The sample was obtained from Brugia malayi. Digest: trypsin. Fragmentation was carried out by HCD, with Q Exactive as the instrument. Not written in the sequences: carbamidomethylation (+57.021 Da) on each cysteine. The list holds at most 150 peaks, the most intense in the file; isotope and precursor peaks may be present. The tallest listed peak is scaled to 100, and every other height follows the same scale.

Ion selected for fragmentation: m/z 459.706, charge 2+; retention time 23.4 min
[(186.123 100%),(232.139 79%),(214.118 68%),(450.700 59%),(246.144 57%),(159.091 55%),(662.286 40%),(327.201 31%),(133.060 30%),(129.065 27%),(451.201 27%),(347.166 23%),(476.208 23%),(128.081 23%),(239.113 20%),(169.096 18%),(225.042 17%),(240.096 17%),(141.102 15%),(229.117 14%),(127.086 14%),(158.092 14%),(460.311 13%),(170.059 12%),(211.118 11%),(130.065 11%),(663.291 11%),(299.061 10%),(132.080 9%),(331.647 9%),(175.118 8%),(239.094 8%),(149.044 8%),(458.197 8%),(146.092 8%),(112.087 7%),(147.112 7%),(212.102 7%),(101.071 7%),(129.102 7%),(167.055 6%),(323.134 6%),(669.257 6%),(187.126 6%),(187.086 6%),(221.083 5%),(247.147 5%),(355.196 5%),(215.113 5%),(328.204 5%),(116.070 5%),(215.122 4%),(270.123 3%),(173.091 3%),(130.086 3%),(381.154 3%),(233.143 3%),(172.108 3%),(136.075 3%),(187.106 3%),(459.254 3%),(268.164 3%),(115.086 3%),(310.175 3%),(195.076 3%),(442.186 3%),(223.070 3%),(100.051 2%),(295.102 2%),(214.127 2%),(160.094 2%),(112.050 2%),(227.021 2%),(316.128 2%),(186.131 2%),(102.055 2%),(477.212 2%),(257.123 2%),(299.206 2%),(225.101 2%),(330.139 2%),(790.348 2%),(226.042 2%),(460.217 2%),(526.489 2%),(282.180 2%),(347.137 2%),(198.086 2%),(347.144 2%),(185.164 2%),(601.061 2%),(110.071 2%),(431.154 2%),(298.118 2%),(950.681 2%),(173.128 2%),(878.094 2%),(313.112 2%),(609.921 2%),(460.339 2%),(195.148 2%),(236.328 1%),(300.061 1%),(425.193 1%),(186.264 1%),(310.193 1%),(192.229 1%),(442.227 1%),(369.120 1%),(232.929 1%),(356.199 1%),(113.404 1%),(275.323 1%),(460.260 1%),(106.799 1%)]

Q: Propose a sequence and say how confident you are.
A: QQWEDGR 0.99

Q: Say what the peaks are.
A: 101.071 (a(1)), 102.055 (imm. E), 112.087 (imm. R-NH3), 158.092 (y(1)-NH3), 159.091 (imm. W), 160.094 (imm. W M+1), 175.118 (y(1)), 214.127 (y(2)-H2O), 215.113 (y(2)-NH3), 232.139 (y(2)), 233.143 (y(2) M+1), 239.113 (b(2)-H2O), 240.096 (b(2)-NH3), 257.123 (b(2)), 323.134 (y(5)-NH3²⁺), 330.139 (y(3)-NH3), 331.647 (y(5)²⁺), 347.166 (y(3)), 425.193 (b(3)-H2O), 431.154 (internal WED), 450.700 (prec-H2O²⁺), 451.201 (prec-H2O²⁺ M+1), 458.197 (y(4)-H2O), 476.208 (y(4)), 477.212 (y(4) M+1), 662.286 (y(5)), 663.291 (y(5) M+1), 669.257 (b(5)-H2O), 790.348 (y(6))

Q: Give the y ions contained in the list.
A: y1, y2, y3, y4, y5 and y6.